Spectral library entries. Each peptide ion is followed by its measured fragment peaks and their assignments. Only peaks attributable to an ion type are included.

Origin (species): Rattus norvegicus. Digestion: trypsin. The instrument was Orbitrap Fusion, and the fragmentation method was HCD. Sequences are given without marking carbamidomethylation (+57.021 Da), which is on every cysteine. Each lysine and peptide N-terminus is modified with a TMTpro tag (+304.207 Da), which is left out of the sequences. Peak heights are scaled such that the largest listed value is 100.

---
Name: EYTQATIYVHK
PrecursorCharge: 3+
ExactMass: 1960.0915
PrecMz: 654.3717
moz: [136.0757, 215.1389, 237.1344, 294.6930, 305.2142, 344.2269, 425.7587, 434.2569, 451.3198, 570.3682, 588.3788, 597.3202, 680.3578, 687.4471, 698.3682, 826.4269, 850.5106, 897.4633, 963.5931, 980.5012, 998.5117, 1064.6414, 1093.5844, 1111.5957, 1274.6654]
rel_int: [35, 5, 5, 63, 30, 10, 7, 31, 100, 4, 74, 29, 12, 21, 26, 21, 19, 22, 4, 29, 27, 4, 11, 8, 6]
ion: ["immonium Y", "internal-TI", "internal-VH", "y2++", "cleaved tag", "y3++", "y4++", "b1", "y1", "y2-H2O", "y2", "b2", "b3-H2O", "y3", "b3", "b4", "y4", "b5", "y5", "b6-H2O", "b6", "y6", "b7-H2O", "b7", "b8"]
Confidence in the match: 99%

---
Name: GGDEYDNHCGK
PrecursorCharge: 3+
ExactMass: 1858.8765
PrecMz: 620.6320
moz: [136.0758, 224.1142, 252.1091, 279.0976, 298.0964, 305.2146, 362.2357, 403.2190, 419.2571, 451.3199, 451.7268, 508.3412, 534.2841, 587.7570, 596.7625, 599.2859, 614.9579, 663.3265, 668.3716, 805.4308, 826.3900, 941.4168, 1027.4658, 1055.4589]
rel_int: [21, 7, 15, 6, 7, 15, 8, 29, 7, 26, 6, 100, 32, 8, 8, 6, 6, 42, 79, 11, 15, 49, 7, 47]
ion: ["immonium Y", "internal-NH-CO", "internal-NH", "internal-YD", "internal-HC", "cleaved tag", "b1", "y4++", "b2", "y1", "y5-NH3++", "y2", "b3", "b8-H2O++", "b8++", "y7++", "parent-NH3+++", "b4", "y3", "y4", "b5", "b6", "a7", "b7"]
Confidence in the match: 99%

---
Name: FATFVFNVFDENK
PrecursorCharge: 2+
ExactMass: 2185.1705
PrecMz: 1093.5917
moz: [120.0809, 305.2143, 424.2883, 451.3195, 452.2825, 523.3188, 565.3627, 624.3661, 771.4333, 870.5045, 956.4983, 1230.6791]
rel_int: [32, 83, 32, 85, 100, 60, 43, 68, 50, 58, 41, 40]
ion: ["immonium F", "cleaved tag", "a1", "y1", "b1", "b2", "y2", "b3", "b4", "b5", "y5", "b8"]
Confidence in the match: 99%

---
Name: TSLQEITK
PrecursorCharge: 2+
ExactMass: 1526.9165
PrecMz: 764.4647
moz: [258.1083, 305.2141, 371.1920, 378.2665, 406.2617, 451.3194, 458.2246, 465.2988, 475.2830, 493.2937, 518.3250, 552.3669, 578.3825, 588.3669, 606.3774, 665.4507, 706.4415, 734.4357, 755.4589, 794.4935, 835.4833, 863.4781, 905.5258, 922.5518, 948.5676, 976.5619, 1035.6355, 1059.5999, 1077.6090, 1122.6667]
rel_int: [10, 50, 6, 14, 51, 74, 7, 8, 12, 50, 5, 95, 21, 14, 50, 47, 7, 67, 12, 41, 17, 100, 14, 27, 12, 55, 12, 8, 23, 22]
ion: ["internal-QE", "cleaved tag", "internal-LQE", "a1", "b1", "y1", "internal-SLQE", "a2", "b2-H2O", "b2", "y6++", "y2", "a3", "b3-H2O", "b3", "y3", "a4", "b4", "parent-H2O++", "y4", "a5", "b5", "y5-NH3", "y5", "a6", "b6", "y6", "b7-H2O", "b7", "y7"]
Confidence in the match: 99%

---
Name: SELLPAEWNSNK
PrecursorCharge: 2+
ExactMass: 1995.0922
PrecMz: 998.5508
moz: [159.0915, 169.0974, 298.1396, 305.2143, 364.2515, 392.2463, 451.3196, 493.2940, 503.2784, 521.2887, 565.3627, 598.2614, 606.3781, 634.3726, 652.3950, 685.2933, 719.4617, 729.4456, 747.4568, 748.4216, 749.4120, 766.4377, 915.5448, 952.5158, 990.0430, 1044.5884, 1081.5599, 1152.5961, 1230.6688, 1231.6382, 1232.6235, 1249.6488, 1344.7125]
rel_int: [3, 3, 9, 29, 5, 24, 39, 13, 4, 62, 17, 4, 25, 100, 24, 3, 14, 3, 91, 3, 6, 22, 6, 19, 8, 11, 5, 3, 3, 3, 7, 48, 4]
ion: ["immonium W", "internal-PA", "internal-PAE", "cleaved tag", "a1", "b1", "y1", "a2", "b2-H2O", "b2", "y2", "internal-PAEWN", "a3", "b3", "y3", "internal-PAEWNS", "a4", "b4-H2O", "b4", "y4-H2O", "y4-NH3", "y4", "b6", "y5", "parent-NH3++", "b7", "y6", "y7", "b8", "y8-H2O", "y8-NH3", "y8", "b9"]
Confidence in the match: 99%